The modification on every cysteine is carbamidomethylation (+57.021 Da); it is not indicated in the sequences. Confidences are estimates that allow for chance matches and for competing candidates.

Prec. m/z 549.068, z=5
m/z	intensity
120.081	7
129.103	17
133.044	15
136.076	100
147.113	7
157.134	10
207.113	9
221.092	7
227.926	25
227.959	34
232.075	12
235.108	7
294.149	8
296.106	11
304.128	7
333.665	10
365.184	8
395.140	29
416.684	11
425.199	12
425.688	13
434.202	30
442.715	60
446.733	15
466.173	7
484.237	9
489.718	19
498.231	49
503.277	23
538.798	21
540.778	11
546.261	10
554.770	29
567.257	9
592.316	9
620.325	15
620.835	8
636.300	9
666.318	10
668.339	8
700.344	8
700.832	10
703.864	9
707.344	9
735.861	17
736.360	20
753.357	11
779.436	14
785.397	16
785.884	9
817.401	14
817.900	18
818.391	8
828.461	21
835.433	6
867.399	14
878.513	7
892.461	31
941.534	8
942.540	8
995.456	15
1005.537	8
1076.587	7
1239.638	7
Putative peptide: KDHADVSNQLYACYAIGKDVQAM(ox)K
Reliability: almost certain, 99%
Mods: oxidation on M23 | Calculated monoisotopic mass: 2740.2949 Da | Share of listed intensity explained: 75% | Bond coverage: 18 of 23 | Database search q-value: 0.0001 | Neutral mass: 2740.304 Da | Order taken from the database: K1-D5, V20-Q21
Fragment assignments: y1-H2O (129.103), imm C(cam) (133.044), imm Y (136.076), y1 (147.113), int(YA-CO) (207.113), int(AC) (232.075), int(YA) (235.108), y2 (294.149), b6^2 (333.665), y3 (365.184), int(YAC) (395.140), b8-H2O^2 (425.199), b8-NH3^2 (425.688), b8^2 (434.202), y8^2 (446.733), int(ACYA) (466.173), b9-NH3^2 (489.718), b9^2 (498.231), y9^2 (503.277), y10^2 (538.798), b10-NH3^2 (546.261), b10^2 (554.770), b5 (567.257), y5 (592.316), y11^2 (620.325), b11^2 (636.300), b6 (666.318), y12-CH4SO^2 (668.339), y12^2 (700.344), y13-CH4SO^2 (703.864), y6 (707.344), y13^2 (735.861), y13^2 M+1 (736.360), b7 (753.357), y14-CH4SO^2 (785.397), y14^2 (817.401), y14^2 M+1 (817.900), y7-NH3 (818.391), y8-CH4SO (828.461), y7 (835.433), b8 (867.399), y8 (892.461), b9 (995.456), y9 (1005.537), y10 (1076.587), y11 (1239.638)

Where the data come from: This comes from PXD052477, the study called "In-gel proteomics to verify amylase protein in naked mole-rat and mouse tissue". The study covers Mus musculus and Heterocephalus glaber. Recorded for this sample: extract: in-gel tryptic digest. Proteins were proteolysed with trypsin. Run on Orbitrap Exploris 480, fragmented with HCD.